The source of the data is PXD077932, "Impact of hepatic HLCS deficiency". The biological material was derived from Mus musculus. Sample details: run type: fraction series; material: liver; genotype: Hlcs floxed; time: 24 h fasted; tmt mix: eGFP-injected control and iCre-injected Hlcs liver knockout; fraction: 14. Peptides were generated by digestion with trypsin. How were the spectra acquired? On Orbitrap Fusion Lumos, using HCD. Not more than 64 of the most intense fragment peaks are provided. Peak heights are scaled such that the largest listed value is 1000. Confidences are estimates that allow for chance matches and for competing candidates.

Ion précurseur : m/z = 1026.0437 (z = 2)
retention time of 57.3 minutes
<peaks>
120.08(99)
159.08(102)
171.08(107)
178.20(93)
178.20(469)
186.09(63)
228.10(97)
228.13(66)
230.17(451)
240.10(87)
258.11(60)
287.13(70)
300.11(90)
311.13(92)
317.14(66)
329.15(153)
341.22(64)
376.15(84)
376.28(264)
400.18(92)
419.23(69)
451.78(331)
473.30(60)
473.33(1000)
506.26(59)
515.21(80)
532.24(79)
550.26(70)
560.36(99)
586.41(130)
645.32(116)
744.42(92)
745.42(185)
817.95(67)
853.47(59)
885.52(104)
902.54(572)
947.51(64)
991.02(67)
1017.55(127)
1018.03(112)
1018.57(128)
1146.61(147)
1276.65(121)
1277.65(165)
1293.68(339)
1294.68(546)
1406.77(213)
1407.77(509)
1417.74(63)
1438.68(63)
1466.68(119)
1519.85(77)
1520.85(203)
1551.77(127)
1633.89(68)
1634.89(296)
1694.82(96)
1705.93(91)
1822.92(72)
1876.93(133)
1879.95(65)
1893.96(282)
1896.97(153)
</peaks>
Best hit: ASSTANLIFEDC[Carbamidomethyl]RIPK[TMT6plex]
P(correct): 99%
Precursor mass error: +0.4 ppm
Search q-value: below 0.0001
Source protein: Short-chain specific acyl-CoA dehydrogenase, mitochondrial (Acads, Q07417)
Organism: Mus musculus
Residues the ladder does not order: A1-S2, S3-A5, E10-D11, C12-R13
Fragment ions:
m/z 376.28: y1
m/z 473.33: y2
m/z 586.41: y3
m/z 902.54: y5
m/z 1146.61: y7
m/z 1293.68: y8
m/z 1406.77: y9
m/z 1519.85: y10
m/z 1633.89: y11
m/z 159.08: b2
m/z 532.24: b6
m/z 645.32: b7
m/z 885.52: y5-NH3
m/z 1276.65: y8-NH3
m/z 228.10: b3-H2O
m/z 329.15: b4-H2O
m/z 400.18: b5-H2O
m/z 515.21: b6-NH3
m/z 287.13: internal TAN
m/z 341.22: internal NLI
m/z 120.08: imm F
m/z 230.17: intact tag
m/z 1277.65: y8-NH3 isotope